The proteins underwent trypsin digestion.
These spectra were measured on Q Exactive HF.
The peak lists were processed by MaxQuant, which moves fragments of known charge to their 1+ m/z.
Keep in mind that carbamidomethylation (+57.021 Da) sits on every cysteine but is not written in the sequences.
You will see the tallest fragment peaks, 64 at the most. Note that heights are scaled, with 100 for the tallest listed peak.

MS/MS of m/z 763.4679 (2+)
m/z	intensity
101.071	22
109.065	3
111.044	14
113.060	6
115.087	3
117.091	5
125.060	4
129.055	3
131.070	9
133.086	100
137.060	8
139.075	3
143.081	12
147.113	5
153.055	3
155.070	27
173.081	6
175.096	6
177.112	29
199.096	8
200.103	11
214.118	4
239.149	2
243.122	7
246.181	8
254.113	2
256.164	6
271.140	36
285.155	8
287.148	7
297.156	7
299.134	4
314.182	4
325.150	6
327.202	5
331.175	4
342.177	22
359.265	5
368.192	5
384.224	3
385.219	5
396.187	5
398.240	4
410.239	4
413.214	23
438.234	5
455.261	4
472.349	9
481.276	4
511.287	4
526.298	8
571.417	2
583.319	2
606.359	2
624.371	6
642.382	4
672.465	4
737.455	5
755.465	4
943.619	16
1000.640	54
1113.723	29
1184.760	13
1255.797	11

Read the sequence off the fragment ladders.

Taking the precursor at m/z 763.4679 with its charge of 2+, we get a neutral mass of 1524.921 Da.

From a start of water plus a proton (19.018), the y ions read from the C-terminal end:
y1 147.113: +128.095 = K
y2 246.181: +99.068 = V
y3 359.265: +113.084 = L/I
y4 472.349: +113.084 = L/I
y5 571.417: +99.068 = V
y6 672.465: +101.048 = T
y ion 943.619: +271.154 = an open gap
y ion 1000.640: +57.021 = G
y ion 1113.723: +113.083 = L/I
y ion 1184.760: +71.037 = A
y ion 1255.797: +71.037 = A
From the end of the y ladder to the whole peptide (MH+): 270.13 = a gap, perhaps N + R

b ions: N-terminus first, starting mass one proton (1.007):
b2 143.081: +142.074 = tentatively A + A
b3 271.140: +128.059 = Q
b4 342.177: +71.037 = A
b5 413.214: +71.037 = A
b6 526.298: +113.084 = L/I
b7 583.319: +57.021 = G

What the steps support is {142.074}QAALG{271.154}TVLLVK; they leave the rest open. Each L may be isoleucine.

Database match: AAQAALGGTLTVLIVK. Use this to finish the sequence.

- AA: calculated 142.074, observed 142.074
- GTL: calculated 271.153, observed 271.154
The whole peptide comes to 1524.924 Da, against 1524.921 measured.

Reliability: 0.99
Fragment ions:
ion	m/z
y(1) +K	147.113
y(2) +V	246.181
y(3) +I	359.265
y(4) +L	472.349
y(5) +V	571.417
y(6) +T	672.465
y(9) +GTL	943.619
y(10) +G	1000.640
y(11) +L	1113.723
y(12) +A	1184.760
y(13) +A	1255.797
b(2) +AA	143.081
b(3) +Q	271.140
b(4) +A	342.177
b(5) +A	413.214
b(6) +L	526.298
b(7) +G	583.319
b(3)-17	254.113
b(4)-17	325.150
b(5)-17	396.187
a(2)	115.087
a(4)	314.182
a(5)	385.219
internal AQ	200.103
internal AAL	256.164
internal QAAL	384.224
immonium Q	101.071